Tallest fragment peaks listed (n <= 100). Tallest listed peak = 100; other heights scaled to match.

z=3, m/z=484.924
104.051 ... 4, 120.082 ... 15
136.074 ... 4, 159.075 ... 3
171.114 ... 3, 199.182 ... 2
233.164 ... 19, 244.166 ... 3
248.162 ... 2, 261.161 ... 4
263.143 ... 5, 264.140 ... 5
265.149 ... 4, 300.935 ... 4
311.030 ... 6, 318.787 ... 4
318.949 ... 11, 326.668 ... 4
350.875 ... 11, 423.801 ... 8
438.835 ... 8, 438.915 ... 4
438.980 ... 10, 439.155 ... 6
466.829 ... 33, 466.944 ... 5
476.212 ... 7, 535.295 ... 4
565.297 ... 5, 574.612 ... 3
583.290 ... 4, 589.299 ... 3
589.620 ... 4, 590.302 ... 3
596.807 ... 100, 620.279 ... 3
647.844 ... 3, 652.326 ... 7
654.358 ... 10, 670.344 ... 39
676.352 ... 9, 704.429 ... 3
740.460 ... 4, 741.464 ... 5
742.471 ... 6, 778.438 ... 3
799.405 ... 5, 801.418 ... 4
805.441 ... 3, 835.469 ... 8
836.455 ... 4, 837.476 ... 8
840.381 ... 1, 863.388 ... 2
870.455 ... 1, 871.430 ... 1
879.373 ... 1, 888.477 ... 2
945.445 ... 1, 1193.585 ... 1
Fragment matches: {"y2 +PK": 244.166, "y5 +FSS": 565.297, "y6 +S": 652.326, "y6^2+": 326.668, "y7 +F": 799.405, "y11^2+": 647.844, "y12^2+ +G": 676.352, "b2 +TG": 159.075, "b6": 654.358, "b7 +F": 801.418, "b8-H2O": 870.455, "b8-NH3": 871.430, "imm(F)": 120.082}
Shortlist: {"TGERPLFSFSSPK": 0.90}
Molecular formula: C66H101N17O20
Calculated mass: 1451.7409 Da
Share of listed intensity explained: 15%
Bonds covered: 6 of 12
Stretches of unproven order: E3-L6, F9-S11, P12-K13

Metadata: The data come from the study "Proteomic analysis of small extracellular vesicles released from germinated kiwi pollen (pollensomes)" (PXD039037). The sample analysed here came from Actinidia chinensis. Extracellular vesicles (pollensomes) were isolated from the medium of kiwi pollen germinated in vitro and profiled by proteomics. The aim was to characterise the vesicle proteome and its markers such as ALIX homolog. The sample: material: extracellular vesicles from pollen; treatment: germinated pollen; medium: germination medium (10% sucrose, boric acid, calcium nitrate). The peptides result from digestion with trypsin. Data acquired on TripleTOF 6600.